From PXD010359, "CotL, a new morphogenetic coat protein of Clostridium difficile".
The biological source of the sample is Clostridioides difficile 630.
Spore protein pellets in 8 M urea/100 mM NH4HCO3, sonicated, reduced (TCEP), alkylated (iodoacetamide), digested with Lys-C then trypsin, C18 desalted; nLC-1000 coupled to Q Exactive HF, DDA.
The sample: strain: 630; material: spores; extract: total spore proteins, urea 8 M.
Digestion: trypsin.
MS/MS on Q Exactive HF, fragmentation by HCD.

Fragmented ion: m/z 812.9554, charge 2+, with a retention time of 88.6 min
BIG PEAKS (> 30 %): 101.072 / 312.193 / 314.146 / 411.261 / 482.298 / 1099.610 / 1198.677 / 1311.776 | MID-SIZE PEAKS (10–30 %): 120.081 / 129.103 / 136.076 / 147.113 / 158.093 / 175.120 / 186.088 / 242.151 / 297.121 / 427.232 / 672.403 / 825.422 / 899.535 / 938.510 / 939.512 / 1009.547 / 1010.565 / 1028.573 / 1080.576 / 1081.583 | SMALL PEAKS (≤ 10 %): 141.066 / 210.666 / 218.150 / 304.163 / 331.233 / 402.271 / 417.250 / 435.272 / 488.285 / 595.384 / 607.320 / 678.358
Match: NAQLVAENIALAIER (99%)
PTMs: none
Chemical formula: C70H121N21O23
Theoretical neutral mass: 1623.8944 Da
Share of listed intensity explained: 61%
Organism: Clostridioides difficile
Residues the ladder does not order: N1-A2, N8-I9, A10-L11
Assigned peaks: 1099.610 [y10] | 1198.677 [y11] | 314.146 [b3] | 1311.776 [y12] | 101.072 [imm(Q)] | 1028.573 [y9] | 427.232 [b4] | 899.535 [y8] | 672.403 [y6] | 175.120 [y1] | 1010.565 [y9-H2O] | 186.088 [b2] | 1081.583 [y10-H2O] | 297.121 [b3-NH3] | 242.151 [internal QL] | 158.093 [a2] | 488.285 [y4] | 417.250 [y3] | 304.163 [y2]
Probable second peptide in the scan: GGAGGDEAALFAGDLFR (2+), giving 435.272 [y3] | 607.320 [y5] | 678.358 [y6] | 825.422 [y7] | 938.510 [y8] | 1009.547 [y9]